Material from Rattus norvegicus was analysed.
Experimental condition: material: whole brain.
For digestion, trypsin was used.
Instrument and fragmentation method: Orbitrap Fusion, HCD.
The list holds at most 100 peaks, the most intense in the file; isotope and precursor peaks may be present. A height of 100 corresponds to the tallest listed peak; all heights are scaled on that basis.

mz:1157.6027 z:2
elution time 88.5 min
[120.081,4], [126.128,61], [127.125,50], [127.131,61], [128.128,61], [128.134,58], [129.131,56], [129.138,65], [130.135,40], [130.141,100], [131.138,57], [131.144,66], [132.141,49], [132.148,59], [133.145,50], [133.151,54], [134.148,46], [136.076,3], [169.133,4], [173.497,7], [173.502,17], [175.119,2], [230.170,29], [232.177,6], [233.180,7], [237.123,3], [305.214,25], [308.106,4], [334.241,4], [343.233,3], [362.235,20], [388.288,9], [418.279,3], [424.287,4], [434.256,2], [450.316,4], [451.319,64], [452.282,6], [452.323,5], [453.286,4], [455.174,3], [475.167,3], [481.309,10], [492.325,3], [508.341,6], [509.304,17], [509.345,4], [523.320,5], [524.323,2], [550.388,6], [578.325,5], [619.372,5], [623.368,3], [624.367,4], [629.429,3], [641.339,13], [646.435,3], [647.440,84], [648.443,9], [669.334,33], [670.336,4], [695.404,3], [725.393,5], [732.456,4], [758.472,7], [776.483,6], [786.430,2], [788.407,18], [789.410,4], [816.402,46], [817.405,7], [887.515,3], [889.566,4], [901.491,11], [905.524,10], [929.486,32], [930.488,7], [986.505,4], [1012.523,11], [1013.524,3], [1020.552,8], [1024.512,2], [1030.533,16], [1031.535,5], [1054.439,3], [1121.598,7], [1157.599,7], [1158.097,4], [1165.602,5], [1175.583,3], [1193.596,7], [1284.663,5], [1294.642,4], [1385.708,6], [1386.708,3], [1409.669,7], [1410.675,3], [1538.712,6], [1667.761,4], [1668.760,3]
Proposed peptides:
1. (tmtpro)-GFC(cam)FITYTDEEPVK(tmtpro)	secure, 99%
Mods: a TMTpro tag on the N-terminus, carbamidomethylation on C3 and a TMTpro tag on K14; Elemental formula: C94[13C]14H162N18[15N]4O31S; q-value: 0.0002; Precursor neutral mass: 2313.191 Da
Assigned peaks:
| m/z | ion |
|---|---|
| 451.319 | y1 |
| 550.388 | y2 |
| 647.440 | y3 |
| 776.483 | y4 |
| 905.524 | y5 |
| 1020.552 | y6 |
| 1121.598 | y7 |
| 1284.663 | y8 |
| 1385.708 | y9 |
| 362.235 | b1 |
| 509.304 | b2 |
| 669.334 | b3 |
| 816.402 | b4 |
| 929.486 | b5 |
| 1030.533 | b6 |
| 1193.596 | b7 |
| 1294.642 | b8 |
| 1409.669 | b9 |
| 1538.712 | b10 |
| 1667.761 | b11 |
| 629.429 | y3-H2O |
| 758.472 | y4-H2O |
| 887.515 | y5-H2O |
| 1012.523 | b6-H2O |
| 1175.583 | b7-H2O |
| 334.241 | a1 |
| 481.309 | a2 |
| 641.339 | a3 |
| 788.407 | a4 |
| 901.491 | a5 |
| 1165.602 | a7 |
| 1157.599 | p++ |
| 308.106 | internal FC(cam) |
| 455.174 | internal FC(cam)F |
| 475.167 | internal TDEE |
| 120.081 | Imm-F |
| 136.076 | Imm-Y |
| 305.214 | tag ion |
| 126.128 | reporter |
| 127.125 | reporter |
| 127.131 | reporter |
| 128.128 | reporter |
| 128.134 | reporter |
| 129.131 | reporter |
| 129.138 | reporter |
| 130.135 | reporter |
| 130.141 | reporter |
| 131.138 | reporter |
| 131.144 | reporter |
| 132.141 | reporter |
| 132.148 | reporter |
| 133.145 | reporter |
| 133.151 | reporter |
| 134.148 | reporter |
| 452.323 | y1 isotope |
| 648.443 | y3 isotope |
| 670.336 | b3 isotope |
| 789.410 | a4 isotope |
| 817.405 | b4 isotope |
| 930.488 | b5 isotope |
| 1013.524 | b6-H2O isotope |
| 1031.535 | b6 isotope |
| 1158.097 | p++ isotope |
| 1386.708 | y9 isotope |
| 1410.675 | b9 isotope |
| 1668.760 | b11 isotope |
Looks chimeric with: (tmtpro)-FATASADGQIFIYDGK(tmtpro) (2+, m/z 1156.62): y2 508.341, b2 523.320, y3 623.368, b3 624.367, b4 695.404, y4 786.430